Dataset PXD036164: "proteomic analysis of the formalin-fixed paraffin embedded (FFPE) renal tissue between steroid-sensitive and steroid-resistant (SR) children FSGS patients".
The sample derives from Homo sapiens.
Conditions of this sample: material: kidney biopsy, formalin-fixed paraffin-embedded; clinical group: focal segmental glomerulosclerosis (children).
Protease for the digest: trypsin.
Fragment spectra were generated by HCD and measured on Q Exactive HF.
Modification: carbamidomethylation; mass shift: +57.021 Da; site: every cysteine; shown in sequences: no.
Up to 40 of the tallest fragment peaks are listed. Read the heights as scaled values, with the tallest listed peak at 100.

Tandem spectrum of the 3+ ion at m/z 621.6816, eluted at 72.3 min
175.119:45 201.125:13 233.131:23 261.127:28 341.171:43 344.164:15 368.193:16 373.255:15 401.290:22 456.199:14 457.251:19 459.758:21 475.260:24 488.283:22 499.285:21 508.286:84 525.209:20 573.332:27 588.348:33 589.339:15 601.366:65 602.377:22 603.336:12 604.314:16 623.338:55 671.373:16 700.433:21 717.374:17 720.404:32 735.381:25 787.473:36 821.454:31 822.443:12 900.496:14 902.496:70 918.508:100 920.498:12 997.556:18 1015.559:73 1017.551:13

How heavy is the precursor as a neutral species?
Subtract 1.00728 from the m/z and multiply the result by 3: 1862.023 Da.

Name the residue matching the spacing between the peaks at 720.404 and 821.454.
The residue mass of threonine (T) is 101.048, which matches the gap of 101.050.

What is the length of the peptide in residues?
Number of residues: 16.

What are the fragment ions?
- 175.119: y(1)
- 401.290: y(3)
- 573.332: y(5)
- 720.404: y(6)
- 821.454: y(7)
- 918.508: y(8)
- 459.758: y(8)++
- 1015.559: y(9)
- 508.286: y(9)++
- 261.127: b(2)
- 475.260: b(4)
- 588.348: b(5)
- 735.381: b(6)
- 499.285: y(4)-NH3
- 900.496: y(8)-H2O
- 997.556: y(9)-H2O
- 344.164: b(3)-H2O
- 457.251: b(4)-H2O
- 717.374: b(6)-H2O
- 233.131: a(2)

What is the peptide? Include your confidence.
1. M[Oxidation]LTLLM[Oxidation]LPPTFGDLLR, probability 0.99

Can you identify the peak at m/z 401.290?
The identity of the m/z 401.290 peak is y(3): the last 3 residues (LLR), charge 1+.

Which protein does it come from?
Cocaine esterase (CES2, O00748), residues 375 to 390.